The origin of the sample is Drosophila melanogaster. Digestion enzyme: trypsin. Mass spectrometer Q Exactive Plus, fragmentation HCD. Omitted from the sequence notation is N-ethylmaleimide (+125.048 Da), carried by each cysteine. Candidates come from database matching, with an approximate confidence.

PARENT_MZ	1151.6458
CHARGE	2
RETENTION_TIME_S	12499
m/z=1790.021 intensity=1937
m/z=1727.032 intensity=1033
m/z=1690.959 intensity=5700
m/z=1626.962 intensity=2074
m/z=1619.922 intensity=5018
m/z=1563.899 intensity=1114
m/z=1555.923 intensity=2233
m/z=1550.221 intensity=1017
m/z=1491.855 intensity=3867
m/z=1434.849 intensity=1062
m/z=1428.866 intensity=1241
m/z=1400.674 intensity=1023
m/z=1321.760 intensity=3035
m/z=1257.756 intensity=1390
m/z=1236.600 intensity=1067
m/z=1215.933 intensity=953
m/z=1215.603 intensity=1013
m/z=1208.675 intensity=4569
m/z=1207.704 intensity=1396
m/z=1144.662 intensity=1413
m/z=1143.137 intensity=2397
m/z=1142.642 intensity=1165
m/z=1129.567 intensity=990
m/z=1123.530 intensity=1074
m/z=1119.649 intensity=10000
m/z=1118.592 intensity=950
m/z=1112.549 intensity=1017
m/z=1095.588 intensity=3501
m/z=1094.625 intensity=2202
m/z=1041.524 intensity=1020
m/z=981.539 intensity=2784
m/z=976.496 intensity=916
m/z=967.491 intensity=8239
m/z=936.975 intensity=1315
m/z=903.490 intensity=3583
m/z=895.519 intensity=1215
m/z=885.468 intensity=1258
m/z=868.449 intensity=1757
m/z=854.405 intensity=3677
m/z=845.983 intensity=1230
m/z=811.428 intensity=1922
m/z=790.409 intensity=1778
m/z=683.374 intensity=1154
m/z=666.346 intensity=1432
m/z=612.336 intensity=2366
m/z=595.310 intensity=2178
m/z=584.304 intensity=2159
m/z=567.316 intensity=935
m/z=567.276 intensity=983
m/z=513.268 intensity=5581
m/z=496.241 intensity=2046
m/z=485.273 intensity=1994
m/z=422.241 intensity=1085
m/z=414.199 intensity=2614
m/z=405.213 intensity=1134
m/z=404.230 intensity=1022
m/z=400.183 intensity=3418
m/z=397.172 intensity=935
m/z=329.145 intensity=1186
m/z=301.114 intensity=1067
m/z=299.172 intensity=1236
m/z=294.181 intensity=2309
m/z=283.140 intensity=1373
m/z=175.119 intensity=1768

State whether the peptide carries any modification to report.
Yes, the peptide carries oxidation on M17.

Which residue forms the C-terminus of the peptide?
Lysine, written K.

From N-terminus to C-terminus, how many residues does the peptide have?
The peptide has 22 residues.

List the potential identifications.
VDNALVAGAGLILKPTM[Oxidation]SLQFK, probability 99%

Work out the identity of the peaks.
294.181  y2
299.172  int. NAL
301.114  int. DNA
329.145  b3
400.183  b4
404.230  y3-H2O
405.213  y3-NH3
414.199  int. DNAL
422.241  y3
485.273  a5
496.241  b5-NH3
513.268  b5
595.310  b6-NH3
612.336  b6
666.346  b7-NH3
683.374  b7
811.428  b9
845.983  y16^2
868.449  b10
895.519  y17^2
903.490  y8-CH4SO
967.491  y8
981.539  b11
1094.625  b12
1095.588  y9
1119.649  parent-CH4SO^2
1142.642  parent-H2O^2
1143.137  parent-NH3^2
1207.704  b13
1208.675  y10
1257.756  y11-CH4SO
1321.760  y11
1434.849  y12
1491.855  y13
1555.923  y15-CH4SO
1619.922  y15
1626.962  y16-CH4SO
1690.959  y16
1790.021  y17

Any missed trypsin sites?
Zero.

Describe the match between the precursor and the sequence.
The expected m/z is 1151.6456, making the error +0.2 ppm.

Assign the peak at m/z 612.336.
At m/z 612.336: b6, corresponding to the first 6 residues (VDNALV), charge 1+.

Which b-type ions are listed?
b3, b4, b5, b6, b7, b9, b10, b11, b12 and b13.